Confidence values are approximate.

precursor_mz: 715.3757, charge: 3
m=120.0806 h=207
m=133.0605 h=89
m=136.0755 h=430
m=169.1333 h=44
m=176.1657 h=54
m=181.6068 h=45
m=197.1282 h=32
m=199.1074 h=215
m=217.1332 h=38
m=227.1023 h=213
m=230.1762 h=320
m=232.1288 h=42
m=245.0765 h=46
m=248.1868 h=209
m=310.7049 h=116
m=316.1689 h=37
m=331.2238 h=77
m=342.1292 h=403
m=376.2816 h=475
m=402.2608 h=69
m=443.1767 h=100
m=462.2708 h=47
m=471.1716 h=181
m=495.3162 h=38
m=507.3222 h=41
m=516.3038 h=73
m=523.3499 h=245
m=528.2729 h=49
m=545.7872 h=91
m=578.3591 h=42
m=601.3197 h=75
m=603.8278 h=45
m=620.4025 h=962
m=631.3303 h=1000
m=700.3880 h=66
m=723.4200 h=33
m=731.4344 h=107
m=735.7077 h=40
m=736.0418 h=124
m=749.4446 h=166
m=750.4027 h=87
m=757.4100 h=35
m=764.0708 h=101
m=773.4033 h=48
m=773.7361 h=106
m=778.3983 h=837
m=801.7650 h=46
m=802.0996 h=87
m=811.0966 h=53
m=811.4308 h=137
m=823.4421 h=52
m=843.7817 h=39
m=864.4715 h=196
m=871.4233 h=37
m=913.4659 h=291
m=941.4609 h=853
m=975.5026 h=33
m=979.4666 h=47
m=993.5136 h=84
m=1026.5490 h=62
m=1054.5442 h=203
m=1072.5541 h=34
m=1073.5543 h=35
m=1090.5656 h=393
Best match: [+229.1629]-TANDFYIPEDEPFK[+229.1629], confident
Molecular formula: C94[13C]8H148N18[15N]2O30; Theoretical neutral mass: 2143.0879 Da; Precursor mass error: +8.1 ppm; Matched intensity: 76%; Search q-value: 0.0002; From protein: CDP-diacylglycerol--serine O-phosphatidyltransferase PssA (pssA, P23830); Residues: 302-315; Measured neutral mass: 2143.105 Da
Ion assignments: y1 = 376.2816; y2 = 523.3499; y3 = 620.4025; y3^2+ = 310.7049; y4 = 749.4446; y5 = 864.4715; y6 = 993.5136; y7 = 1090.5656; y7^2+ = 545.7872; y10^2+ = 757.4100; b1 = 331.2238; b2 = 402.2608; b3 = 516.3038; b4 = 631.3303; b5 = 778.3983; b6 = 941.4609; b7 = 1054.5442; y4-H2O = 731.4344; y6-H2O = 975.5026; y7-H2O = 1072.5541; y7-NH3 = 1073.5543; a5 = 750.4027; a6 = 913.4659; a7 = 1026.5490; internal PE-CO = 199.1074; internal PE = 227.1023; internal ED = 245.0765; internal PED = 342.1292; F immonium = 120.0806; Y immonium = 136.0755

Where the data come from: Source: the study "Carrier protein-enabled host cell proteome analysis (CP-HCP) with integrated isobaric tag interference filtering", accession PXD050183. Sample origin: Escherichia coli. The sample: strain: DH5-alpha; material: cell lysate digest; medium: LB broth. Peptides were generated by digestion with trypsin. Recorded with HCD fragmentation (instrument: Orbitrap Fusion).